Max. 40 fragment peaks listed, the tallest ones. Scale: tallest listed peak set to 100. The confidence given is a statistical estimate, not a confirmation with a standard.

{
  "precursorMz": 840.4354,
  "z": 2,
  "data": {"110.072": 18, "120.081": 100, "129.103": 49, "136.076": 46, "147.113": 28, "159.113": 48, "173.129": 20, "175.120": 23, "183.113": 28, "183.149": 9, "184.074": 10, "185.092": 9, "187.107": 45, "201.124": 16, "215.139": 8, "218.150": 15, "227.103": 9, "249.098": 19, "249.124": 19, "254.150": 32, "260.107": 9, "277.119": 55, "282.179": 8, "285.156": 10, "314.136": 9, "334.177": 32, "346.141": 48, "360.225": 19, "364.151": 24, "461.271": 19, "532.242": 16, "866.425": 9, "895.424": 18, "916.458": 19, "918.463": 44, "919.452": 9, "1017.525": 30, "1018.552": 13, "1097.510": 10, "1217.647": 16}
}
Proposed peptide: SVFESIVNNTQTAAAK
Posterior probability: 0.99
PTMs: none; Monoisotopic mass: 1678.8526 Da; Precursor error: +2.2 ppm; Share of listed intensity explained: 64%; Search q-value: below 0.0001; Residues the ladder does not order: S1-V2, S5-I6, N8-Q11
Fragment assignments: 147.113: y1, 218.150: y2, 360.225: y4, 461.271: y5, 918.463: y9, 1017.525: y10, 1217.647: y12, 187.107: b2, 334.177: b3, 129.103: y1-H2O, 201.124: y2-NH3, 532.242: b5-H2O, 159.113: a2, 249.124: int(FE-CO), 277.119: int(FE), 346.141: int(FES-H2O), 364.151: int(FES), 120.081: imm(F)

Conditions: The sample comes from Neurospora crassa. Sample details: strain: FGSC 2489; genotype: wild type; medium: Vogel's salts, pre-grown on 2% sucrose; treatment: D-xylose; dose: 2 mM; time: 2 minute. Digested with trypsin. Instrument used: Q Exactive.